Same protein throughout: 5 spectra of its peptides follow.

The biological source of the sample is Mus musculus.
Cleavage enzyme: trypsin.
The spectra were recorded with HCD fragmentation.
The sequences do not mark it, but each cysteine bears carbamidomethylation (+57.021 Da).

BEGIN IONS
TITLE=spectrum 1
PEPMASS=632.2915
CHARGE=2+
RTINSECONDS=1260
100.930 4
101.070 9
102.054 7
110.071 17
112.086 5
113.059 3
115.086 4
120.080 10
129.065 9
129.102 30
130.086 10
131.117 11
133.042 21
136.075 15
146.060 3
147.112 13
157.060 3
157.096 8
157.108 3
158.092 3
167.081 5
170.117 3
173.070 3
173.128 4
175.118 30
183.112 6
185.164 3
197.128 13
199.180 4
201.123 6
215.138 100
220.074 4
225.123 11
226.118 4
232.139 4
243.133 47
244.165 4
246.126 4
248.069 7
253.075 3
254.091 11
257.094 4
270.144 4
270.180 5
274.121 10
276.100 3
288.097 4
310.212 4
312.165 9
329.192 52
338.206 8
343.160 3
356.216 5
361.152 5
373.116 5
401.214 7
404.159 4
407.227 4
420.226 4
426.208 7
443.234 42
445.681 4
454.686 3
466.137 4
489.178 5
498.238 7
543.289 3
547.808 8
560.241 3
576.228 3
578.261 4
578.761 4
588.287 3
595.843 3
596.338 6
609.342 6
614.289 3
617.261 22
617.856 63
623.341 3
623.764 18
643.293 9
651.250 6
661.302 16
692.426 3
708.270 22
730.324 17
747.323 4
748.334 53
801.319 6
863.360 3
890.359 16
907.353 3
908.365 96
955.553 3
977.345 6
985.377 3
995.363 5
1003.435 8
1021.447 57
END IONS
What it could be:
#1 EIICSW[+31.9898]NPGR, 90%
Explained peaks:
- a1, 102.054
- immonium R-NH3, 112.086
- immonium C(cam), 133.042
- y1-H2O, 157.108
- y1-NH3, 158.092
- y1, 175.118
- a2, 215.138
- int. CS-CO, 220.074
- b2-H2O, 225.123
- y2, 232.139
- b2, 243.133
- int. IC-CO, 246.126
- int. CS, 248.069
- int. IC, 274.121
- y3-NH3, 312.165
- y3, 329.192
- b3-H2O, 338.206
- b3, 356.216
- int. ICS, 361.152
- y4-NH3, 426.208
- y4, 443.234
- y7-H2O++, 445.681
- y7++, 454.686
- int. CSW[+31.9898], 466.137
- b4-H2O, 498.238
- y5, 661.302
- y6-H2O, 730.324
- y6, 748.334
- y7-H2O, 890.359
- y7, 908.365
- y8-H2O, 1003.435
- y8, 1021.447

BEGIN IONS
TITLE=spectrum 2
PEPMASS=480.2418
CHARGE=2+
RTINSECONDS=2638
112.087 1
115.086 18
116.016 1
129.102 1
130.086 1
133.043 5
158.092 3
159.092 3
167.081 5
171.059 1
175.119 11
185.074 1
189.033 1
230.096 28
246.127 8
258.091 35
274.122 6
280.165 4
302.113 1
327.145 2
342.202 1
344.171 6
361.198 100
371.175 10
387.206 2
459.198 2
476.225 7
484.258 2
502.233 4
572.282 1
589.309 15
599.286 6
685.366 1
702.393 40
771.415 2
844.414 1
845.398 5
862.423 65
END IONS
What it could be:
#1 PCLLDWR, 99%
Explained peaks:
- immonium R-NH3, 112.087
- immonium C(cam), 133.043
- y1-NH3, 158.092
- immonium W, 159.092
- y1, 175.119
- a2, 230.096
- int. CL-CO, 246.127
- b2, 258.091
- int. CL, 274.122
- int. DW, 302.113
- int. LLD, 342.202
- y2-NH3, 344.171
- y2, 361.198
- b3, 371.175
- int. CLL, 387.206
- y3-NH3, 459.198
- y3, 476.225
- b4, 484.258
- int. CLLD, 502.233
- y4-NH3, 572.282
- y4, 589.309
- b5, 599.286
- y5-NH3, 685.366
- y5, 702.393
- y6-H2O, 844.414
- y6-NH3, 845.398
- y6, 862.423

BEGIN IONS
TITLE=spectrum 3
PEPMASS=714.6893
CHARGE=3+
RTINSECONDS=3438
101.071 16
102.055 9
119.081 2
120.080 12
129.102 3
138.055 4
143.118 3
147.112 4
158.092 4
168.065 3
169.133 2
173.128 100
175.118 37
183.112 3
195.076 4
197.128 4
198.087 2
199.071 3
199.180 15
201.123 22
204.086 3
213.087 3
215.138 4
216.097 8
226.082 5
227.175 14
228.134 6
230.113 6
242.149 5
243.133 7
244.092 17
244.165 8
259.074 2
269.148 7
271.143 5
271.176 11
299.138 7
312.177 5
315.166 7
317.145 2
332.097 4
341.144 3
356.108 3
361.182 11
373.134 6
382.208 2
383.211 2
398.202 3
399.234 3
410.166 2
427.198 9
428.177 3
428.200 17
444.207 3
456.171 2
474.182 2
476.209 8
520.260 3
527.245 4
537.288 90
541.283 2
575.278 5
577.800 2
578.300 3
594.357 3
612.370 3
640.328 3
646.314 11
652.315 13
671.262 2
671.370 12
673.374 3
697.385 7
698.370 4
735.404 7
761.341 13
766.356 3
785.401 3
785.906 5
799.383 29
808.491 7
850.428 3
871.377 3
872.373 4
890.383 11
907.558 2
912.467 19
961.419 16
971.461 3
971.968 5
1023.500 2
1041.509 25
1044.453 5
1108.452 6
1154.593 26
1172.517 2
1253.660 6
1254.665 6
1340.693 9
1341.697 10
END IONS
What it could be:
#1 SLNEETQSVLEIFDPQHR, 99%
Explained peaks:
- immonium Q, 101.071
- immonium E, 102.055
- immonium F, 120.080
- y1-NH3, 158.092
- a2, 173.128
- y1, 175.118
- b2-H2O, 183.112
- int. QS-H2O, 198.087
- b2, 201.123
- int. DP, 213.087
- int. LE-CO, 215.138
- int. QS, 216.097
- int. NE-H2O, 226.082
- int. LN, 228.134
- int. TQ, 230.113
- int. LE, 243.133
- int. NE, 244.092
- y4++, 269.148
- y2, 312.177
- b3, 315.166
- int. TQS, 317.145
- int. DPQ, 341.144
- int. NEE, 373.134
- b4, 444.207
- int. NEET, 474.182
- y4-NH3, 520.260
- y4, 537.288
- y9++, 577.800
- y9++ 13C, 578.300
- y5, 652.315
- y13++, 785.401
- y13++ 13C, 785.906
- y6, 799.383
- b8-H2O, 871.377
- y7, 912.467
- y16++, 971.461
- y16++ 13C, 971.968
- y8-H2O, 1023.500
- y8, 1041.509
- y9, 1154.593
- y10, 1253.660
- y10 13C, 1254.665
- y11, 1340.693
- y11 13C, 1341.697

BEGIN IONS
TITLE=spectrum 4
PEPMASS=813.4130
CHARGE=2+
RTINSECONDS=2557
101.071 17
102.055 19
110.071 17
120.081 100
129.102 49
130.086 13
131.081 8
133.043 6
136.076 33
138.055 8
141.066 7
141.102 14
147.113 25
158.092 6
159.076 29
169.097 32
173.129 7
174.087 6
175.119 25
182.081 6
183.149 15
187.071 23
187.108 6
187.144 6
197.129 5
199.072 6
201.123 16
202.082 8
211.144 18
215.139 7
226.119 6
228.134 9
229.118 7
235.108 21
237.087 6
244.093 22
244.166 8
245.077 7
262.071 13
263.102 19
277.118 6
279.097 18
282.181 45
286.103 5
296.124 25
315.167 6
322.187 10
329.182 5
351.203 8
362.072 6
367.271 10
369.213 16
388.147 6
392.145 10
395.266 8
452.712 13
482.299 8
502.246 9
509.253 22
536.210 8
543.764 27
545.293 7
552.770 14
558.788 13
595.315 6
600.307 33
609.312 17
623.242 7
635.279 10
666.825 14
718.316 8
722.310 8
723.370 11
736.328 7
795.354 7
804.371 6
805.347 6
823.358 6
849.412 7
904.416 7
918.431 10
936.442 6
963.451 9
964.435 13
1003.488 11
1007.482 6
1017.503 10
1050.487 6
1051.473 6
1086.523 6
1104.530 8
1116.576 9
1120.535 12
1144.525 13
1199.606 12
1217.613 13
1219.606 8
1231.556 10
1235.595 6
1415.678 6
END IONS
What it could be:
#1 IPALSPGDHEVTINY, 99%
Explained peaks:
- immonium E, 102.055
- immonium H, 110.071
- immonium Y, 136.076
- y1, 182.081
- a2, 183.149
- b2, 211.144
- y2-NH3, 279.097
- b3, 282.181
- y2, 296.124
- int. TIN, 329.182
- a4, 367.271
- int. PALS, 369.213
- b4, 395.266
- b5, 482.299
- b10++, 509.253
- int. PGDHE, 536.210
- b11++, 558.788
- b12-H2O++, 600.307
- b12++, 609.312
- int. PGDHEV, 635.279
- b10, 1017.503
- b11, 1116.576
- y10, 1144.525
- b12-H2O, 1199.606
- b12, 1217.613
- y11, 1231.556
- y13, 1415.678

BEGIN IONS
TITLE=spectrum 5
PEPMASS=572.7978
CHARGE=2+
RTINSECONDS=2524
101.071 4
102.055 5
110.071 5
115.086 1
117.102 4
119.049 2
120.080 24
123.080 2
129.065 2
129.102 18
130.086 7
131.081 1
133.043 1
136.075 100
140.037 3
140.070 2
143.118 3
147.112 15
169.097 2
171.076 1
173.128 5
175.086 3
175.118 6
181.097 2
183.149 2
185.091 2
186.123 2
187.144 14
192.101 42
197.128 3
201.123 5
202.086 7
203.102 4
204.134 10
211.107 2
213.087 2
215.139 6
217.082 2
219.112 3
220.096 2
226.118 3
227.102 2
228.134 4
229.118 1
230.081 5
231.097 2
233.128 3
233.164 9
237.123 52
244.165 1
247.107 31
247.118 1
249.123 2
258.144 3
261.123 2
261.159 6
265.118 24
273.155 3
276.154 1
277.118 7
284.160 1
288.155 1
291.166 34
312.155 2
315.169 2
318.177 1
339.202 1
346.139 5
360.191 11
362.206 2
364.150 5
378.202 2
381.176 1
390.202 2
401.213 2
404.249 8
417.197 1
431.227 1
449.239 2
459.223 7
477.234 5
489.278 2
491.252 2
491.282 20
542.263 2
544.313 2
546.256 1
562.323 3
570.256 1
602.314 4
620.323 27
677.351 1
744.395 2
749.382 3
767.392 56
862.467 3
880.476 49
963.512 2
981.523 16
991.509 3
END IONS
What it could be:
#1 YTLFESISGK, 99%
Explained peaks:
- immonium E, 102.055
- immonium F, 120.080
- y1-H2O, 129.102
- y1-NH3, 130.086
- immonium Y, 136.075
- y1, 147.112
- int. SI-CO, 173.128
- y2-H2O, 186.123
- int. TL-CO, 187.144
- int. TL-H2O, 197.128
- int. SI, 201.123
- y2, 204.134
- int. TL, 215.139
- int. ES, 217.082
- int. LF-CO, 233.164
- a2, 237.123
- b2-H2O, 247.107
- int. FE-CO, 249.123
- int. ISG, 258.144
- int. LF, 261.159
- b2, 265.118
- y3-H2O, 273.155
- int. FE, 277.118
- int. SIS, 288.155
- y3, 291.166
- int. FES-H2O, 346.139
- b3-H2O, 360.191
- int. TLF, 362.206
- int. FES, 364.150
- b3, 378.202
- int. LFE, 390.202
- y4, 404.249
- int. ESIS, 417.197
- int. LFES, 477.234
- int. TLFE, 491.252
- y5, 491.282
- y6-H2O, 602.314
- y6, 620.323
- y7-H2O, 749.382
- y7, 767.392
- y8-H2O, 862.467
- y8, 880.476
- y9-H2O, 963.512
- y9, 981.523

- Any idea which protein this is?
  Leukemia inhibitory factor receptor (Lifr, P42703).

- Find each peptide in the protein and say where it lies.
  IPALSPGDHEVTINY (98-112), EIICSWNPGR (343-352), YTLFESISGK (364-373), SLNEETQSVLEIFDPQHR (571-588), PCLLDWR (664-670).

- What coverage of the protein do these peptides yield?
  Coverage by residue: 60 of 1092 (5%).